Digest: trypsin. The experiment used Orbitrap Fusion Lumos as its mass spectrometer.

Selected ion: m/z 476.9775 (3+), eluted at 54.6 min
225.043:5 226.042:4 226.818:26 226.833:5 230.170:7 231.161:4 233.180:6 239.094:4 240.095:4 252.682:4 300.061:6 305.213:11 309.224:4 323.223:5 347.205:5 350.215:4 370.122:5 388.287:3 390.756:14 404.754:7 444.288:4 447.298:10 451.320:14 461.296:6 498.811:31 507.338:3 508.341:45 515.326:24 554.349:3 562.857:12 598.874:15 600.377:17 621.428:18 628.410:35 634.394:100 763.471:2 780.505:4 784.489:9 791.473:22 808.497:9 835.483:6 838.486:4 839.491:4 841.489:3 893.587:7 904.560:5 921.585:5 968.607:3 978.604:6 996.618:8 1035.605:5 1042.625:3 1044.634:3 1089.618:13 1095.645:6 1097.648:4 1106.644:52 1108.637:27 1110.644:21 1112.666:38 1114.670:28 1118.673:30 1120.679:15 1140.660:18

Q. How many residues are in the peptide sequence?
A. Residue count: 7.

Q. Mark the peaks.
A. 451.320: y(1) | 508.341: y(2) | 621.428: y(3) | 784.489: y(4) | 968.607: y(6) | 231.161: b(1)²⁺ | 323.223: b(3)²⁺ | 808.497: b(4) | 404.754: b(4)²⁺ | 921.585: b(5) | 461.296: b(5)²⁺ | 978.604: b(6) | 515.326: b(2)-NH3 | 628.410: b(3)-NH3 | 791.473: b(4)-NH3 | 904.560: b(5)-NH3 | 780.505: a(4) | 893.587: a(5) | 305.213: tag ion

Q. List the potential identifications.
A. [TMTpro]-RALYLGK[TMTpro] (almost certain, 99%)